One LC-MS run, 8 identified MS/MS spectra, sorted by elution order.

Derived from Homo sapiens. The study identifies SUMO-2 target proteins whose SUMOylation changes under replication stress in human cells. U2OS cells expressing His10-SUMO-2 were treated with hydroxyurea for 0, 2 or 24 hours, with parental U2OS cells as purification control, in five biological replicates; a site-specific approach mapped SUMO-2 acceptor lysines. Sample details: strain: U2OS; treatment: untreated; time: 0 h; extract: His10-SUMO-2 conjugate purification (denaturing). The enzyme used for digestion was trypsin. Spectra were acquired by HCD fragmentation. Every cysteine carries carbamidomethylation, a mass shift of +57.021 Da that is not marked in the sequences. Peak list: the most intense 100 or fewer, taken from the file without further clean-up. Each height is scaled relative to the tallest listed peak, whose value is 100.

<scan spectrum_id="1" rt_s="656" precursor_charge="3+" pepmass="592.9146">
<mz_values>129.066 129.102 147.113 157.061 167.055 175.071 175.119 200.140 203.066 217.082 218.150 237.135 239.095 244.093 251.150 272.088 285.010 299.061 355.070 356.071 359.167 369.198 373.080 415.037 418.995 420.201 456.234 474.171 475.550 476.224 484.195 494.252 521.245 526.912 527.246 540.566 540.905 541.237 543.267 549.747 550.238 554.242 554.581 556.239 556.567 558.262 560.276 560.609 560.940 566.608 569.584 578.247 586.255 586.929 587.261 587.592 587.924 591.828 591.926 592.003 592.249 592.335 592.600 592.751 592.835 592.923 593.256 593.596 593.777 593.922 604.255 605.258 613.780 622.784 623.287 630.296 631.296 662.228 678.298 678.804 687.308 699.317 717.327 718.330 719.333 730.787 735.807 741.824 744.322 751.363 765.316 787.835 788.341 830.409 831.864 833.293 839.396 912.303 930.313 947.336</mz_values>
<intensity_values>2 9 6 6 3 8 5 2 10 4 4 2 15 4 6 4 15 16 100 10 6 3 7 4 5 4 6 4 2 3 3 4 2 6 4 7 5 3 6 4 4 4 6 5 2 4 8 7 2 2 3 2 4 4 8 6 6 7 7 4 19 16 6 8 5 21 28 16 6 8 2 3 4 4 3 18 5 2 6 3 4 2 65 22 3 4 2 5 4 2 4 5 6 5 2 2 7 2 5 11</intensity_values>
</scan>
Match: N(+0.98)SSDQEGNNISSSSGHR
How sure: 90%
Precursor error: -4.9 ppm | Source protein: MAX gene-associated protein (MGA, Q8IWI9) | Observed mass: 1775.722 Da
Peak annotations:
ion	m/z
a2+	175.071
y1+	175.119
b2+	203.066
b3-H2O+	272.088
y7++	359.167
y3+	369.198
y4+	456.234
y10-NH3++	521.245
y5+	543.267
y11-NH3++	549.747
y11++	558.262
y12-H2O++	613.780
y12++	622.784
y12++ isotope	623.287
y6+	630.296
y6+ isotope	631.296
b6+	662.228
y13-NH3++	678.298
y13-NH3++ isotope	678.804
y7-H2O+	699.317
y7+	717.327
y7+ isotope	718.330
y7+ 2nd isotope	719.333
y14-NH3++	735.807
y14++	744.322
y15++	787.835
y15++ isotope	788.341
y8+	830.409
b8+	833.293
b9-NH3+	930.313
b9+	947.336

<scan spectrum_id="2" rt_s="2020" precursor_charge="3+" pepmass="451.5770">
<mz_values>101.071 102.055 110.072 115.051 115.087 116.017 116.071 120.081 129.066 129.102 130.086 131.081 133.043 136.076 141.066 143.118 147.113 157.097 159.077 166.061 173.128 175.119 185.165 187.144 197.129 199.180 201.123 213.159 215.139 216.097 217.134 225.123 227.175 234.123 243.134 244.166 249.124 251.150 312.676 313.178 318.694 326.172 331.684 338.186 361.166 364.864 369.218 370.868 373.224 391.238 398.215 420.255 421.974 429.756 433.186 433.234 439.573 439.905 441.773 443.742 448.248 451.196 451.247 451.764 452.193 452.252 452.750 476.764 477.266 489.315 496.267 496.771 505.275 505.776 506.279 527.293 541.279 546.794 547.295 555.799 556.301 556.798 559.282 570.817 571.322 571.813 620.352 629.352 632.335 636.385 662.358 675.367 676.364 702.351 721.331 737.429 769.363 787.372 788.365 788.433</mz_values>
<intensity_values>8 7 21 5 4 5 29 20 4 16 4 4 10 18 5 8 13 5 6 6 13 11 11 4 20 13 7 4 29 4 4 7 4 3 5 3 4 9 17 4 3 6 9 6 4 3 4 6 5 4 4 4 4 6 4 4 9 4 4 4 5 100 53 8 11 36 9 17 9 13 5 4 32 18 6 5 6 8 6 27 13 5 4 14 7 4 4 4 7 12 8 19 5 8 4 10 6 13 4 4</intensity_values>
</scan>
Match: ELTGGGTTFSVRK
How sure: 99%
Precursor error: -0.3 ppm | Source protein: Bromodomain-containing protein 1 (BRD1, O95696) | Observed mass: 1351.709 Da
Peak annotations:
ion	m/z
a1+	102.055
imm F	120.081
y1-H2O+	129.102
y1-NH3+	130.086
y1+	147.113
a2+	215.139
TGG internal	216.097
b2-H2O+	225.123
b2+	243.134
y5++	318.694
b3-H2O+	326.172
y6++	369.218
y11+++	370.868
y8++	448.248
y9++	476.764
y9++ isotope	477.266
y4+	489.315
y10-H2O++	496.267
y10-H2O++ isotope	496.771
y10++	505.275
y10++ isotope	505.776
y10++ 2nd isotope	506.279
y11-H2O++	546.794
y11-H2O++ isotope	547.295
y11++	555.799
y11++ isotope	556.301
y11++ 2nd isotope	556.798
y5+	636.385
y6+	737.429

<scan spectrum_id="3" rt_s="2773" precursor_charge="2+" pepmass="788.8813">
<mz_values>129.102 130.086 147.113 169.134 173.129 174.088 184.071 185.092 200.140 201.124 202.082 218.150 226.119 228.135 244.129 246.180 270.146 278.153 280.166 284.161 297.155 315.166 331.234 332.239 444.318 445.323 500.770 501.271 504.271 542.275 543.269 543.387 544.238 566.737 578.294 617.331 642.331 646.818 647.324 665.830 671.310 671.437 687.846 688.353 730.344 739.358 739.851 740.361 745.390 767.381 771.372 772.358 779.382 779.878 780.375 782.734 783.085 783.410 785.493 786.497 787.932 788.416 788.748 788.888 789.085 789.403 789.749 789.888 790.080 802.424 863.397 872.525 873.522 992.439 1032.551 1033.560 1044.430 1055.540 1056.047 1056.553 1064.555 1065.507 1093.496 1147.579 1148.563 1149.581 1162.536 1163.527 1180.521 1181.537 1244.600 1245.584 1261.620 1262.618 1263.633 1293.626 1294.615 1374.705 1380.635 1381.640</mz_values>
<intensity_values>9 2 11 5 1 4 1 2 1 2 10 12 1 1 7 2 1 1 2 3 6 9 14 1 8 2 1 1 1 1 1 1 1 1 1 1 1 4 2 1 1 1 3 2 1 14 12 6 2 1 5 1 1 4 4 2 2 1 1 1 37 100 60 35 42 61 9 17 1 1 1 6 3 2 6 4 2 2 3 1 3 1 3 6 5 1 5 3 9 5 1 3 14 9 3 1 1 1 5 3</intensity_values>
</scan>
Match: NSLNDCSNQVILAK as its M+1 isotope
How sure: 90%
Source protein: Breast cancer type 1 susceptibility protein (BRCA1, P38398) | Observed mass: 1575.748 Da (M+1 peak)
Peak annotations:
ion	m/z
y1-H2O+	129.102
y1-NH3+	130.086
y1+	147.113
a2+	174.088
b2-H2O+	184.071
y2-H2O+	200.140
y2-NH3+	201.124
b2+	202.082
y2+	218.150
LN internal	228.135
b3-H2O+	297.155
b3+	315.166
y3+	331.234
y3+ isotope	332.239
y4+	444.318
y4+ isotope	445.323
y5+	543.387
b5+	544.238
precursor-H2O++	779.382
precursor-NH3++	779.878
precursor-NH3++ isotope	780.375
y7+	785.493
y7+ isotope	786.497
y8+	872.525
y8+ isotope	873.522
y9+	1032.551
y9+ isotope	1033.560
y10+	1147.579
y11-NH3+	1244.600
y11+	1261.620
y11+ isotope	1262.618
y12+	1374.705

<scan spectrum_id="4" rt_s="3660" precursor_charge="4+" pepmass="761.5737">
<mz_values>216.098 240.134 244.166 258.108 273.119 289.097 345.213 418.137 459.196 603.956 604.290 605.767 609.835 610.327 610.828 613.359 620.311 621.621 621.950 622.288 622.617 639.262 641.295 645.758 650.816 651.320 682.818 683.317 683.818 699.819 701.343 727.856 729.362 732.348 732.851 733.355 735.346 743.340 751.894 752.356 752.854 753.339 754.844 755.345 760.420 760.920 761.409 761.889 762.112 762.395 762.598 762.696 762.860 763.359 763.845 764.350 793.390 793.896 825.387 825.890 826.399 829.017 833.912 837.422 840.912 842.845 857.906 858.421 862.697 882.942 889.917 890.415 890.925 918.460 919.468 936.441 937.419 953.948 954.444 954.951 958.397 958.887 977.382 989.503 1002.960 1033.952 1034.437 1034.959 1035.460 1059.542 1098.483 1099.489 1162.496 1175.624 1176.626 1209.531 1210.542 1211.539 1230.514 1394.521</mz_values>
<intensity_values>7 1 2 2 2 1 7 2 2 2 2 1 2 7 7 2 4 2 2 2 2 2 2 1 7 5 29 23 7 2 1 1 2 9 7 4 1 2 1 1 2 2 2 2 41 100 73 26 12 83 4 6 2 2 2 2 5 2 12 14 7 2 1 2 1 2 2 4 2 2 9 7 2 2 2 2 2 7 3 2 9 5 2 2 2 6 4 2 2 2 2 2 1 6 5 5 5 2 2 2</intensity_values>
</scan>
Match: NTGWTCQECQEWVPDRESYVSHM(+15.99)K
How sure: 99%
Precursor error: -1.2 ppm | Source protein: Zinc finger protein 592 (ZNF592, Q92610) | Observed mass: 3042.266 Da
Peak annotations:
ion	m/z
b2+	216.098
b3+	273.119
CQE internal	418.137
b4+	459.196
y11-CH4SO++	650.816
y11-CH4SO++ isotope	651.320
y11++	682.818
y11++ isotope	683.317
y11++ 2nd isotope	683.818
y12++	732.348
y12++ isotope	732.851
y12++ 2nd isotope	733.355
y13-CH4SO++	793.390
y13-CH4SO++ isotope	793.896
y13++	825.387
y13++ isotope	825.890
y13++ 2nd isotope	826.399
y14++	889.917
y14++ isotope	890.415
y15++	953.948
y15++ isotope	954.444
y15++ 2nd isotope	954.951
b8+	977.382
y16++	1033.952
y17++	1098.483
y18++	1162.496
b11+	1394.521

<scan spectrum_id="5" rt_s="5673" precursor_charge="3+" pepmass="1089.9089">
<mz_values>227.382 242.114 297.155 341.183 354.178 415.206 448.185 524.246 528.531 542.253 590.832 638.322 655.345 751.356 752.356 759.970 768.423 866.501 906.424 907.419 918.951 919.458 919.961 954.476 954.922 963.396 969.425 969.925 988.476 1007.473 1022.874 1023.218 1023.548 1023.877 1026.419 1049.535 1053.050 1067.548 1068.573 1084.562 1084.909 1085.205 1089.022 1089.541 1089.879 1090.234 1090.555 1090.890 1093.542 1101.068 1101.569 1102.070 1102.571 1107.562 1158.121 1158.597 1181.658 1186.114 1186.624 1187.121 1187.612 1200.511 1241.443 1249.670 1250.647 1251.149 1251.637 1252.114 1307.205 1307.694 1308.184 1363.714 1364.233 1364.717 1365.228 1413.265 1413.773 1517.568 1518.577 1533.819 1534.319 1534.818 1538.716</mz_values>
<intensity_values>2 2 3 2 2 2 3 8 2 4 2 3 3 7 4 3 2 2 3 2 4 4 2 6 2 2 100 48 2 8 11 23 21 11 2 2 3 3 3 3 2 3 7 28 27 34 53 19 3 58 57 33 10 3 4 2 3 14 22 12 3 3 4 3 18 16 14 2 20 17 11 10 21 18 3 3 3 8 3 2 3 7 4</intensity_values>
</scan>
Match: SNPGSVIIEGLPPGIPFRKPCTFGSQNLER
How sure: 90%
Precursor error: +5.5 ppm | Source protein: General transcription factor II-I repeat domain-containing protein 1 (GTF2IRD1, Q9UHL9) | Observed mass: 3266.705 Da
Peak annotations:
ion	m/z
PGS internal	242.114
PGSV internal	341.183
b6-H2O+	524.246
b6+	542.253
b7-NH3+	638.322
b7+	655.345
b8+	768.423
y15++	918.951
y15++ isotope	919.458
y15++ 2nd isotope	919.961
b10+	954.476
y28+++	1022.874
y19++	1101.068
y19++ isotope	1101.569
y19++ 2nd isotope	1102.070
y19++ 3rd isotope	1102.571
y21++	1186.114
y21++ isotope	1186.624
y21++ 2nd isotope	1187.121
y22++	1250.647
y22++ isotope	1251.149
y23++	1307.205
y24++	1363.714
y25++	1413.265
y25++ isotope	1413.773
y28++	1533.819
y28++ isotope	1534.319
y28++ 2nd isotope	1534.818

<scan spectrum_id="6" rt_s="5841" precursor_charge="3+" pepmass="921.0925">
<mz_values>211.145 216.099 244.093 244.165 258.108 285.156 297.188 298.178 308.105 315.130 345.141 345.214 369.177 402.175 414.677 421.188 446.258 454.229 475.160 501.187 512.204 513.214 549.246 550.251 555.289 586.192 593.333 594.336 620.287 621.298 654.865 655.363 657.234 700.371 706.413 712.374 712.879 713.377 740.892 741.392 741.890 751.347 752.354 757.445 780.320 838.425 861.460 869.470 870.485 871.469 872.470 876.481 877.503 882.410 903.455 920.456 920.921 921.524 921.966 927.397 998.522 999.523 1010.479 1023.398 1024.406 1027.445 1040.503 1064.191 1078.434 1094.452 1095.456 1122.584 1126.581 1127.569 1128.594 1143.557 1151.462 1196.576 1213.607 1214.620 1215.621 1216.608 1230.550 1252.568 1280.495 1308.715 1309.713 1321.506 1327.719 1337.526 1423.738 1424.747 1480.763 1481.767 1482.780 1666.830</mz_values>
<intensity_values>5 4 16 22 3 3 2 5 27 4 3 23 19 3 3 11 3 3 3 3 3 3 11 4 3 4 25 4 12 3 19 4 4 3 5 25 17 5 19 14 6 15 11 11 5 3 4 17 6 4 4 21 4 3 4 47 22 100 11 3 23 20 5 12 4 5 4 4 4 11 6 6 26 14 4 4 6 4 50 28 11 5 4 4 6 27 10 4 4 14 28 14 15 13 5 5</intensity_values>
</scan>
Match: FCIQACNEAGEGPLSQEYIFTTPK as its M+1 isotope
How sure: 90%
Source protein: Fibronectin type-III domain-containing protein 3A (FNDC3A, Q9Y2H6) | Observed mass: 2760.256 Da (M+1 peak)
Peak annotations:
ion	m/z
PL internal	211.145
SQ internal	216.099
NE internal	244.093
y2+	244.165
QE internal	258.108
PLS internal	298.178
b2+	308.105
NEA internal	315.130
SQE internal	345.141
y3+	345.214
b3+	421.188
y4+	446.258
ACNE internal	475.160
b4+	549.246
b4+ isotope	550.251
y9-NH3++	555.289
y5+	593.333
y5+ isotope	594.336
b5+	620.287
y6+	706.413
y12++	712.374
y12++ isotope	712.879
y12++ 2nd isotope	713.377
y13++	740.892
y13++ isotope	741.392
y13++ 2nd isotope	741.890
b6+	780.320
y7+	869.470
y8+	998.522
y8+ isotope	999.523
b8+	1023.398
b8+ isotope	1024.406
b9+	1094.452
b9+ isotope	1095.456
y9+	1126.581
b10+	1151.462
y10-NH3+	1196.576
y10+	1213.607
y10+ isotope	1214.620
y10+ 2nd isotope	1215.621
b11+	1280.495
b12+	1337.526
y12+	1423.738
y12+ isotope	1424.747
y13+	1480.763
y13+ isotope	1481.767
y13+ 2nd isotope	1482.780
y15+	1666.830

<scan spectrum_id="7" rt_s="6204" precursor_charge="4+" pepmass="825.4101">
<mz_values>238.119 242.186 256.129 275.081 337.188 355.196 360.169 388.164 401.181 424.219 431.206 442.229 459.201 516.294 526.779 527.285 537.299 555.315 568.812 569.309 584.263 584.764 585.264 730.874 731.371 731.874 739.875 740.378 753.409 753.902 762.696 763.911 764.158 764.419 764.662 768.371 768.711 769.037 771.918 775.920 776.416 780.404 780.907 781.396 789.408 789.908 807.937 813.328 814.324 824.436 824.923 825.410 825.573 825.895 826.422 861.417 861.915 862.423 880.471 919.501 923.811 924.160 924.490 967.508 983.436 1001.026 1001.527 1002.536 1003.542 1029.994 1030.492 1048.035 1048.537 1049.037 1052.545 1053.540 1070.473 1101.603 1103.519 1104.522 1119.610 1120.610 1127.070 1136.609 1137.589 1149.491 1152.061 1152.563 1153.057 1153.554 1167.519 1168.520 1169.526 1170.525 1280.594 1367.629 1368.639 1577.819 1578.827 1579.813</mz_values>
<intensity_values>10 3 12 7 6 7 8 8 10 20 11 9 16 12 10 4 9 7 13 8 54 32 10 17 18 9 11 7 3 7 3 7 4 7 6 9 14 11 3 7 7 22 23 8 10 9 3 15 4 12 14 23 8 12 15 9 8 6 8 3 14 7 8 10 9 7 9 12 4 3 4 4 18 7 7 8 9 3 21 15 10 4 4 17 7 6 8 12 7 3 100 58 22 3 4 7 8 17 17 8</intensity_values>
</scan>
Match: GCGLAPPHYPTLLTVPASVSLPSGISM(+15.99)DTESK
How sure: 99%
Precursor error: -4.5 ppm | Source protein: Zinc finger protein 384 (ZNF384, Q8TF68) | Observed mass: 3297.611 Da
Peak annotations:
ion	m/z
PAS-H2O internal	238.119
PAS internal	256.129
b3+	275.081
VPAS internal	355.196
a4+	360.169
b4+	388.164
a5+	431.206
PASVS internal	442.229
b5+	459.201
PASVSL internal	555.315
y11++	584.263
y11++ isotope	584.764
y11++ 2nd isotope	585.264
b14-H2O++	730.874
b14-H2O++ isotope	731.371
b14-H2O++ 2nd isotope	731.874
b14++	739.875
b14++ isotope	740.378
y15-H2O++	768.371
b15-H2O++	780.404
b15-H2O++ isotope	780.907
b15++	789.408
b15++ isotope	789.908
y7+	813.328
y7+ isotope	814.324
precursor++++	825.410
y17++	861.417
y17++ isotope	861.915
y17++ 2nd isotope	862.423
y9+	983.436
b20-H2O++	1001.026
b20-H2O++ isotope	1001.527
y10+	1070.473
y11-CH4SO+	1103.519
y11-CH4SO+ isotope	1104.522
y11-H2O+	1149.491
y11+	1167.519
y11+ isotope	1168.520
y11+ 2nd isotope	1169.526
y11+ 3rd isotope	1170.525
y12+	1280.594
y13+	1367.629
y13+ isotope	1368.639
b15+	1577.819
b15+ isotope	1578.827

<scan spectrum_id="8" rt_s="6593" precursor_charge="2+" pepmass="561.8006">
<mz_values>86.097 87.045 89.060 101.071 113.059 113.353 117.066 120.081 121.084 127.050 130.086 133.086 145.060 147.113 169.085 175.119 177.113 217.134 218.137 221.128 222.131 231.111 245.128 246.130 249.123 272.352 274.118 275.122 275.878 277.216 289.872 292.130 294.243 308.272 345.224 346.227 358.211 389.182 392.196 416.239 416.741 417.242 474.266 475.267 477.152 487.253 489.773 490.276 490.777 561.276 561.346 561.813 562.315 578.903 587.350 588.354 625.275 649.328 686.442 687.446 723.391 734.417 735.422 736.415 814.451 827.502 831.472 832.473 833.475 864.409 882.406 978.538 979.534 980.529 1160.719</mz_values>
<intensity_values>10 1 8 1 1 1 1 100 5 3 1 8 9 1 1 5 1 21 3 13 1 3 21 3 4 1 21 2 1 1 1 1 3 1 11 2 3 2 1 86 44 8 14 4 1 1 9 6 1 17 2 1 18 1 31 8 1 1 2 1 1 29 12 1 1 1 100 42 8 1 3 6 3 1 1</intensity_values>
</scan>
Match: (+43.01)-TFPFLEGLR
How sure: 99%
Precursor error: -0.3 ppm | Observed mass: 1121.587 Da
Peak annotations:
ion	m/z
imm L/I	86.097
a1+	117.066
imm F	120.081
imm F isotope	121.084
b1+	145.060
y1+	175.119
FP-CO internal	217.134
FP-CO internal isotope	218.137
FP internal	245.128
FP internal isotope	246.130
b2-H2O+	274.118
b2-H2O+ isotope	275.122
b2+	292.130
y3+	345.224
y3+ isotope	346.227
PFL internal	358.211
b3+	389.182
FPF internal	392.196
y7++	416.239
y7++ isotope	416.741
y7++ 2nd isotope	417.242
y4+	474.266
y4+ isotope	475.267
PFLE internal	487.253
y8++	489.773
y8++ isotope	490.276
y8++ 2nd isotope	490.777
y5+	587.350
y5+ isotope	588.354
b5+	649.328
y6+	734.417
y6+ isotope	735.422
y7-NH3+	814.451
y7+	831.472
y7+ isotope	832.473
y7+ 2nd isotope	833.475
y8+	978.538
y8+ isotope	979.534
y8+ 2nd isotope	980.529